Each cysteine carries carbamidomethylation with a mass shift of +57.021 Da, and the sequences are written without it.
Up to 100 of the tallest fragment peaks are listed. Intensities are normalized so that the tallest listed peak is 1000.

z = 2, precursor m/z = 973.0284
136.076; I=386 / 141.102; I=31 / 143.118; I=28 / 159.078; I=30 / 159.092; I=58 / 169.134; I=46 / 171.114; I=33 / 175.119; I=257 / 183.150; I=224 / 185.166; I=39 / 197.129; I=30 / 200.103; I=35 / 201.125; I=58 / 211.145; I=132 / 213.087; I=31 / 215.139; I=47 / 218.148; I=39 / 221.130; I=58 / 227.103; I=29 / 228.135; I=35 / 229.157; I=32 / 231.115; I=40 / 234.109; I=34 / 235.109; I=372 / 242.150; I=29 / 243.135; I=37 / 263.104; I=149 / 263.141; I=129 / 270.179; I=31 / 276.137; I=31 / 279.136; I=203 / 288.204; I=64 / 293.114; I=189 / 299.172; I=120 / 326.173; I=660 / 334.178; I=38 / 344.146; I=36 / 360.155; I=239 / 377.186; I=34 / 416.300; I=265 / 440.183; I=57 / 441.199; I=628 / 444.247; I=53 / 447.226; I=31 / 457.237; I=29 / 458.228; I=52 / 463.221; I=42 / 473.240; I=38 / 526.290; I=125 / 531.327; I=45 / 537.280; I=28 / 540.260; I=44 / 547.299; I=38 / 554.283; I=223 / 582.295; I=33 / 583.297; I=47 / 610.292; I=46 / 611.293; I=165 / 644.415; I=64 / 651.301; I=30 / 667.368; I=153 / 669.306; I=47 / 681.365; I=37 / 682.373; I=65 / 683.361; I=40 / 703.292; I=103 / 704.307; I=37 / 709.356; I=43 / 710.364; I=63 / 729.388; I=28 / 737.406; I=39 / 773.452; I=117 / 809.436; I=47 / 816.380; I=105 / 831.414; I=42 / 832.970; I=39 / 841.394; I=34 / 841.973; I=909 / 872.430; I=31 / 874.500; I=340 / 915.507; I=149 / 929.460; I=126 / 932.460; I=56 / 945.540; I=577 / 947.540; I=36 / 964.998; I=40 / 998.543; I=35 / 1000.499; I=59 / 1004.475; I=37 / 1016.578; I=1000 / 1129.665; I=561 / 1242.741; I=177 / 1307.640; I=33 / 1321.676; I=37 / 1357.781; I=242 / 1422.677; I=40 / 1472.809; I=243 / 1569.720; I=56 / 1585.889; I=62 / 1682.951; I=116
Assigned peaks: {"y1 +R": 175.119, "y2 +I": 288.204, "y3 +K": 416.300, "y4 +D": 531.327, "y5 +L": 644.415, "y6 +E": 773.452, "y7 +T": 874.500, "y8 +A": 945.540, "y9 +A": 1016.578, "y10 +L": 1129.665, "y11 +L": 1242.741, "y12 +D": 1357.781, "y13 +D": 1472.809, "y14 +L": 1585.889, "y15 +P": 1682.951, "y15^2": 841.973, "y16^2 +F": 915.507, "b2 +DF": 263.104, "b3 +P": 360.155, "b4 +L": 473.240, "b6 +DD": 703.292, "b7 +L": 816.380, "b8 +L": 929.460, "b9 +A": 1000.499, "y15-H2O^2": 832.970, "a2": 235.109, "internal PL-CO": 183.150, "internal PL": 211.145, "internal EL-CO": 215.139, "internal EL": 243.135, "internal PLD": 326.173, "internal LDD": 344.146, "internal PLDD": 441.199, "internal PLDDL": 554.283, "internal PLDDLL": 667.368}
Shortlist:
- DFPLDDLLAATELDKIR - 0.99
Monoisotopic mass: 1944.0204 Da
Mass error: +11.2 ppm
Matched intensity: 70%
Backbone bonds with an ion: 16 of 16
Observed mass: 1944.042 Da
Order not fixed by the main ion series: none

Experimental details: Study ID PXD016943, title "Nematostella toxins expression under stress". Sample from Nematostella vectensis. Recorded for this sample: material: whole polyps (3 females pooled); strain: North Carolina population; treatment: control (20 °C, normal conditions). The protease used was trypsin. Acquisition details: instrument Q Exactive, fragmentation HCD.